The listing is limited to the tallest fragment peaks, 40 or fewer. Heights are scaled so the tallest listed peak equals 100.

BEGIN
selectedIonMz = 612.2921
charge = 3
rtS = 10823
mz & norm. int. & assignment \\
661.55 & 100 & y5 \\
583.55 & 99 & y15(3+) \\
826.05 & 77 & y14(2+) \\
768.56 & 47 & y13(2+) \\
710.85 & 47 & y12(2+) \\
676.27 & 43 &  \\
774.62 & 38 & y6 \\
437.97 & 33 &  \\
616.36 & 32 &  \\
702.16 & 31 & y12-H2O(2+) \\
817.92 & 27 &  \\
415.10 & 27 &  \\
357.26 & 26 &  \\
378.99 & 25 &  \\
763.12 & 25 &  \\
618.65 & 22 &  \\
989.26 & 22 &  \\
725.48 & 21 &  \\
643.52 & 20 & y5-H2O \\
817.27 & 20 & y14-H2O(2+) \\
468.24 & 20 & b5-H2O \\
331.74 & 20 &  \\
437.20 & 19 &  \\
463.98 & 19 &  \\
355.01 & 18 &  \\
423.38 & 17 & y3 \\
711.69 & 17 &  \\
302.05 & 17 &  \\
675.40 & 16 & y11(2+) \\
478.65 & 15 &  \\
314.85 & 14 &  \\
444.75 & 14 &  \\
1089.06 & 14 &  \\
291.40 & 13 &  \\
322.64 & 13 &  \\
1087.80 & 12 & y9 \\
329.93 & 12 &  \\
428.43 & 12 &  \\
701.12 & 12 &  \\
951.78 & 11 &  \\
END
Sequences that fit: {"SPDDADFVDVLHTFTR": "99%"}
Mods: none | Calculated monoisotopic mass: 1833.8533 Da | Cleavages seen: 9 of 15 | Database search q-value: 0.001 | Source protein: Lipoprotein lipase (Lpl, P11152) | Position in protein: 199-214 | Neutral mass: 1833.854 Da | Termini: one end was not made by the enzyme

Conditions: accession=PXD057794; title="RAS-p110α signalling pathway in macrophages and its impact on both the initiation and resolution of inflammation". The sample under study is from Mus musculus. Experimental condition: material: culture supernatant (secretome). The proteins had been digested by trypsin. Instrument | Q Exactive. Fragment masses are of low resolution, good to about 0.5 m/z.